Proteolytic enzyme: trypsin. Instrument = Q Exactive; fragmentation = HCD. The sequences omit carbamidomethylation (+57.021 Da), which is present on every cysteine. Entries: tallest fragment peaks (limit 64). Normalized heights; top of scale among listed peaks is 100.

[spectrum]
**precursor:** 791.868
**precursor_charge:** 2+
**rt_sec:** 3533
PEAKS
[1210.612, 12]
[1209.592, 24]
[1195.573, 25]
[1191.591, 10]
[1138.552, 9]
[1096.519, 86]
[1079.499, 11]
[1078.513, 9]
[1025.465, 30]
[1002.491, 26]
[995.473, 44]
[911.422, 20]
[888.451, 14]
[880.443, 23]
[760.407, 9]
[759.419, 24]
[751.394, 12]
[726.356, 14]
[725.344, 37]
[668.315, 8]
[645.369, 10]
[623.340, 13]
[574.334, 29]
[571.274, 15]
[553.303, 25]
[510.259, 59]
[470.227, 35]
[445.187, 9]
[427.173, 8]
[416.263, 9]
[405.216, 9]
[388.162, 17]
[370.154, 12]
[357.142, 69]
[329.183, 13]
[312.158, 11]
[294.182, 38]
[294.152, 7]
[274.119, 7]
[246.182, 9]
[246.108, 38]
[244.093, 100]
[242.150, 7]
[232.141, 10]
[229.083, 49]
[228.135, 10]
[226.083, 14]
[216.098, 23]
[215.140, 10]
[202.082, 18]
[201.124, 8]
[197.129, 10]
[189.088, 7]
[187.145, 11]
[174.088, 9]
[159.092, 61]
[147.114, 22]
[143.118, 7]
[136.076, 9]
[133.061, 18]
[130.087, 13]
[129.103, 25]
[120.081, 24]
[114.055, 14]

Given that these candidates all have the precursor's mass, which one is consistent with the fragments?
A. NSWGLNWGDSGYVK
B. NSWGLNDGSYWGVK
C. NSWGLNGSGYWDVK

NSWGLNWGDSGYVK, candidate A. b and y ions matched: 12 for A, 9 for B and 9 for C.

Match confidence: 0.99
Ion assignments:
159.092	immonium W
725.344	y7
1025.465	y9
1195.573	y11
129.103	y1-H2O
553.303	y5
147.114	y1
911.422	y8
202.082	b2
388.162	b3
130.087	y1-NH3
370.154	b3-H2O
445.187	b4
1138.552	y10
246.182	y2
174.088	a2
136.076	immonium Y
668.315	y6
427.173	b4-H2O